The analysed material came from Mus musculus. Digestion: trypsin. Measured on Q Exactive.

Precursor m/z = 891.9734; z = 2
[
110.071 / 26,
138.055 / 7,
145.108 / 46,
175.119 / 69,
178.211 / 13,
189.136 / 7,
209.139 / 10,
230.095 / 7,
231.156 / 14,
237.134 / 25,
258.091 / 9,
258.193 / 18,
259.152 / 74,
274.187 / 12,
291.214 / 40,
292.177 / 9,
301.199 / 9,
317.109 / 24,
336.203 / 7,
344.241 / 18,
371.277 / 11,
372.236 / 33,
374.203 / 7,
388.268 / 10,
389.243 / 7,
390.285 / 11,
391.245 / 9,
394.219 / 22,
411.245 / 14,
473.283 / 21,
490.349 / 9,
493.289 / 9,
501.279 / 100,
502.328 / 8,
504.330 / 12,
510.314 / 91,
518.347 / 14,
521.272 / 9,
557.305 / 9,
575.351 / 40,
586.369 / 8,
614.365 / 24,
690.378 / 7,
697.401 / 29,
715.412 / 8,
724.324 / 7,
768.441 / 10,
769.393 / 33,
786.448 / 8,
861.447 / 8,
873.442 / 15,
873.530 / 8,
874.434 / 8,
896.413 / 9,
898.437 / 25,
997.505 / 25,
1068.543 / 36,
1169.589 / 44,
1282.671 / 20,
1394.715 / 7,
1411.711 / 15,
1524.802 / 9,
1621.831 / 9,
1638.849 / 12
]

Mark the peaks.
175.119 is y1; 274.187 is y2; 411.245 is y3; 510.314 is y4; 769.393 is y7; 898.437 is y8; 997.505 is y9; 1068.543 is y10; 1169.589 is y11; 1282.671 is y12; 1411.711 is y13; 1524.802 is y14; 259.152 is b1; 372.236 is b2; 501.279 is b3; 614.365 is b4; 715.412 is b5; 786.448 is b6; 394.219 is y3-NH3; 493.289 is y4-NH3; 697.401 is b5-H2O; 768.441 is b6-H2O; 231.156 is a1; 344.241 is a2; 473.283 is a3; 586.369 is a4; 209.139 is int. VH-CO; 237.134 is int. VH; 336.203 is int. VHV; 110.071 is imm(H); 145.108 is intact tag

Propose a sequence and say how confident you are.
- [+144.1021]-NLELTAVEGSDVHVR 99%

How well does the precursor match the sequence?
-4.0 ppm, based on a calculated m/z of 891.9770.